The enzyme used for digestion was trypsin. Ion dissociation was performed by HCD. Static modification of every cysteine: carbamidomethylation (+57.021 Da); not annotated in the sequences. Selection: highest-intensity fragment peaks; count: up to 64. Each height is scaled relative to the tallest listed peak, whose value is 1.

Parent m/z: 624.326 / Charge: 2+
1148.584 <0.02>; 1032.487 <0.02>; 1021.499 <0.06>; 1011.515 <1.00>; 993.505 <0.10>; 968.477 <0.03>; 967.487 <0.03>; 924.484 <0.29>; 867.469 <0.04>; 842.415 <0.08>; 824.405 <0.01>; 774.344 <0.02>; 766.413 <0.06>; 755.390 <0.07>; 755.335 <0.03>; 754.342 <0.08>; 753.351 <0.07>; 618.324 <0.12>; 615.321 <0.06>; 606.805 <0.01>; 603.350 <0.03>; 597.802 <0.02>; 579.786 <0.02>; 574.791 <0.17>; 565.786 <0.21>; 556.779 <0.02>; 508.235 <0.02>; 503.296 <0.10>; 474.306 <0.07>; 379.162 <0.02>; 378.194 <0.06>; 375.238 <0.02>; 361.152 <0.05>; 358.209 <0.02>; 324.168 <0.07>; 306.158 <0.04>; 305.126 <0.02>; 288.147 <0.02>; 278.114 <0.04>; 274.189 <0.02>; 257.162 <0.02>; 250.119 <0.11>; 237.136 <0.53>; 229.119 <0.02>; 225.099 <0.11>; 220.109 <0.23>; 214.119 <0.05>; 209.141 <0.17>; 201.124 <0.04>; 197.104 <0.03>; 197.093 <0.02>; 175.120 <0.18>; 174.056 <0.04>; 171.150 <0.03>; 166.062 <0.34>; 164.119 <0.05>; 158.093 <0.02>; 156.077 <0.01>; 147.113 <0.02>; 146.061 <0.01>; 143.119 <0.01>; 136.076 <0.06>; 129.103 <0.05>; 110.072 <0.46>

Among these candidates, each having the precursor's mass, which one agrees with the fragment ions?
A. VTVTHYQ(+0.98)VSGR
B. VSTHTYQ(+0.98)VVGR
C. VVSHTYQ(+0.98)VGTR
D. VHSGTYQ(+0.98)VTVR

Answer: D
Ion matches (b and y): 4 for A, 3 for B, 3 for C and 14 for D.

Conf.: firm, 99%
Fragment annotation: immonium H (110.072); immonium Y (136.076); y1-NH3 (158.093); y1 (175.120); HS-CO internal (197.104); VT internal (201.124); a2 (209.141); HS internal (225.099); Q(+0.98)V internal (229.119); b2 (237.136); y2-NH3 (257.162); y2 (274.189); b3-H2O (306.158); b3 (324.168); y3-NH3 (358.209); y3 (375.238); b7-NH3++ (379.162); y4 (474.306); y10-H2O++ (565.786); y10++ (574.791); y5 (603.350); parent-H2O++ (615.321); y6 (766.413); b7 (774.344); y7 (867.469); y8 (924.484); y9-H2O (993.505); y9 (1011.515); y10 (1148.584)